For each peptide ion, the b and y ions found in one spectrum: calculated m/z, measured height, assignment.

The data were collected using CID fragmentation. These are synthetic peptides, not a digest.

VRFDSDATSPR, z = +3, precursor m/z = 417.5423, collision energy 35
180.106 3 y3(2+)
230.629 17 y4(2+)
256.177 6 b2
266.148 17 y5(2+)
272.172 28 y2
303.156 6 b5(2+)
359.204 100 y3
360.669 44 b6(2+)
396.188 75 b7(2+)
446.712 42 b8(2+)
460.251 75 y4
490.228 8 b9(2+)
518.272 14 b4
531.289 11 y5
605.304 11 b5
720.331 28 b6
791.368 11 b7

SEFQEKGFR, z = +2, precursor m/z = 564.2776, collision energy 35
175.119 4 y1
217.082 13 b2
318.677 1 y5(2+)
322.187 4 y2
364.150 4 b3
379.209 32 y3
382.706 3 y6(2+)
456.240 100 y7(2+)
492.209 3 b4
507.304 35 y4
520.762 6 y8(2+)
621.251 8 b5
636.346 32 y5
749.346 1 b6
764.405 21 y6
806.368 2 b7
911.473 20 y7
953.436 4 b8

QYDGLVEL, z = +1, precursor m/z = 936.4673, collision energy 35
360.213 5 y3
407.156 9 b3
464.178 4 b4
473.297 2 y4
530.318 7 y5
577.262 38 b5
645.345 11 y6
676.330 100 b6
805.373 93 b7

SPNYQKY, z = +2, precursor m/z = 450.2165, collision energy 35
182.081 39 y1
185.092 24 b2
299.135 4 b3
301.153 1 y4(2+)
310.176 27 y2
358.174 34 y5(2+)
359.680 8 b6(2+)
406.701 100 y6(2+)
438.235 25 y3
462.198 14 b4
590.257 32 b5
601.298 39 y4
715.341 59 y5
718.352 46 b6
812.394 3 y6

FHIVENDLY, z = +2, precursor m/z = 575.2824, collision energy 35
182.081 28 y1
285.135 2 b2
295.165 5 y2
398.219 4 b3
410.192 2 y3
428.203 12 b7(2+)
484.745 59 b8(2+)
497.287 8 b4
524.235 4 y4
626.330 8 b5
653.278 5 y5
740.373 6 b6
752.346 2 y6
855.400 35 b7
968.484 100 b8